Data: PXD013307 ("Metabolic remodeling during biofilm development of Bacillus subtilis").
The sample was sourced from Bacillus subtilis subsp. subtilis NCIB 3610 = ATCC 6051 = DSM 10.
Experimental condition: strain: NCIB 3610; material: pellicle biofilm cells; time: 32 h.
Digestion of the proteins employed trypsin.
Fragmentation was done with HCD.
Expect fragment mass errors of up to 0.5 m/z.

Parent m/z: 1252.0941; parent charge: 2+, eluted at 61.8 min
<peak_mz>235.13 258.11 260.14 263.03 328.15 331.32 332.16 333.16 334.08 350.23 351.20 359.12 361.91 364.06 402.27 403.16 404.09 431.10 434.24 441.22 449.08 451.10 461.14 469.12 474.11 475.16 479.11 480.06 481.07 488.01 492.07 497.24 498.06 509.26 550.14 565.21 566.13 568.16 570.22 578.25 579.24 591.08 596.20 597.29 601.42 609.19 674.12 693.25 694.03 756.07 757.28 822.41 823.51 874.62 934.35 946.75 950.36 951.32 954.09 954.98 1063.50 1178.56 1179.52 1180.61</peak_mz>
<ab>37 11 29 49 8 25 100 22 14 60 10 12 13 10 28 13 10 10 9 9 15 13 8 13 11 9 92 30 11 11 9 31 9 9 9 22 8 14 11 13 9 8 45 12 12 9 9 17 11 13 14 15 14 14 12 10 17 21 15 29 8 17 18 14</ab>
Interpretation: DFSFVC(cam)PTELEDLQEQYAALK [very strong, 99%]
Modified residues: carbamidomethylation on C6
Calculated mass: 2502.1625 Da
Error: +4.5 ppm
Matched intensity: 61%
Protein: Alkyl hydroperoxide reductase C (ahpC, P80239)
Position in protein: 42-62
Taxon: Bacillus subtilis
Fragment matches:
260.14: y2
331.32: y3
402.27: y4
565.21: y5
693.25: y6
822.41: y7
950.36: y8
1063.50: y9
1178.56: y10
874.62: y15++
263.03: b2
350.23: b3
497.24: b4
596.20: b5
756.07: b6
332.16: b3-H2O
479.11: b4-H2O
578.25: b5-H2O
235.13: a2
469.12: a4
568.16: a5
351.20: b3 M+1
480.06: b4-H2O M+1
498.06: b4 M+1
566.13: y5 M+1
597.29: b5 M+1